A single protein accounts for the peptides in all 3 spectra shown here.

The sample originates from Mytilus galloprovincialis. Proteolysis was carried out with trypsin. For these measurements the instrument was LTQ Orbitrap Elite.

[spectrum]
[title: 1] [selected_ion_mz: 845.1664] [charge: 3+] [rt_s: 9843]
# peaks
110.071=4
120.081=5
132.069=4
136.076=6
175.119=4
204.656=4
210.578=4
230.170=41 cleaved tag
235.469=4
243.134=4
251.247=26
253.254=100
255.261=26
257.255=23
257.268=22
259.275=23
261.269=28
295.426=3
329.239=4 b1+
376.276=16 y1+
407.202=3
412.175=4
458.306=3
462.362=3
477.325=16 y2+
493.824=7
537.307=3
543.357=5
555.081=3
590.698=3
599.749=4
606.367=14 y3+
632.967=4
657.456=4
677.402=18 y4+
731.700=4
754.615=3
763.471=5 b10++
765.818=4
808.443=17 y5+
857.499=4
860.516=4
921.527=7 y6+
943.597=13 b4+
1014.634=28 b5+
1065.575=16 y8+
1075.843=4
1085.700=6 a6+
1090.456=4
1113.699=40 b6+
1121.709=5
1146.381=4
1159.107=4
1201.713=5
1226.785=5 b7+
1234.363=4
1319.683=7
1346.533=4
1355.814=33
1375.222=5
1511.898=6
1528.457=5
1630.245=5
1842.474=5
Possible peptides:
1. [TMT6plex]-VK[TMT6plex]EQAVLELGSLMAETK[TMT6plex] (confidence 0.99)

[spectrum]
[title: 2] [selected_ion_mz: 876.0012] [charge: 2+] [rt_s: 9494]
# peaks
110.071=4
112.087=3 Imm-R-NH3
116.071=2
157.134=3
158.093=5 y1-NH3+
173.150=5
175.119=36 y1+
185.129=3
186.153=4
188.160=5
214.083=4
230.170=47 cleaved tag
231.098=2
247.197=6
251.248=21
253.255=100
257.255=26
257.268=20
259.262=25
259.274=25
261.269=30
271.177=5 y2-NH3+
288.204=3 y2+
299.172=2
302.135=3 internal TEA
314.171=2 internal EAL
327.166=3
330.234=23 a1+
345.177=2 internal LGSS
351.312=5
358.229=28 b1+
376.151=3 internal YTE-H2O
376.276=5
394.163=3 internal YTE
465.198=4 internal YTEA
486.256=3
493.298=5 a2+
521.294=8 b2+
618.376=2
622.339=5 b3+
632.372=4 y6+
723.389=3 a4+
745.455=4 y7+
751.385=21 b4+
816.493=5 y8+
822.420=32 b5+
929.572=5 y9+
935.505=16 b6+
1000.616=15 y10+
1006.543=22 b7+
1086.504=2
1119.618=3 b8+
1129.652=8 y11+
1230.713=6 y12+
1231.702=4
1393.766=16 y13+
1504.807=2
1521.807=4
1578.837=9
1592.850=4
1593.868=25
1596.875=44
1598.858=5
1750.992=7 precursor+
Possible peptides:
1. [TMT6plex]-QYTEALALGSSLLR (confidence 0.99)

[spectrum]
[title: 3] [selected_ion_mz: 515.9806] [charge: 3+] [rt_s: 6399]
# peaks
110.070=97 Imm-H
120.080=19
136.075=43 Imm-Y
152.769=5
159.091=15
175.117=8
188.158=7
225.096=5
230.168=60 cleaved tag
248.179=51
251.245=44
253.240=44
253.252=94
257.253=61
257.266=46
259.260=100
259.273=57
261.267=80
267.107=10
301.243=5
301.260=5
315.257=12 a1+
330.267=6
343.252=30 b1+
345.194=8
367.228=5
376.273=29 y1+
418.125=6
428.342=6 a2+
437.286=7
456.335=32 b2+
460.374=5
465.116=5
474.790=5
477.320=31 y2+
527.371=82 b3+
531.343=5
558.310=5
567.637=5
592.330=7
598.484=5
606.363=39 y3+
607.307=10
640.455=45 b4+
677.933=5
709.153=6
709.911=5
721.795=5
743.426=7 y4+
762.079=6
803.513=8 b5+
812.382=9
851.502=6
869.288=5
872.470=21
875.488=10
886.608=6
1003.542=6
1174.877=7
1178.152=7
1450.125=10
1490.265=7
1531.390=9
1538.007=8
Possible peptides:
1. [TMT6plex]-LIALYHETK[TMT6plex] (confidence 0.99)

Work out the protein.
26S proteasome regulatory subunit N6 (MGAL_10B067305, A0A8B6CCJ8).

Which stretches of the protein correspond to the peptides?
VKEQAVLELGSLMAETK (41-57), LIALYHETK (129-137), QYTEALALGSSLLR (138-151).

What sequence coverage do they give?
Of 418 residues, they cover 40 (10%).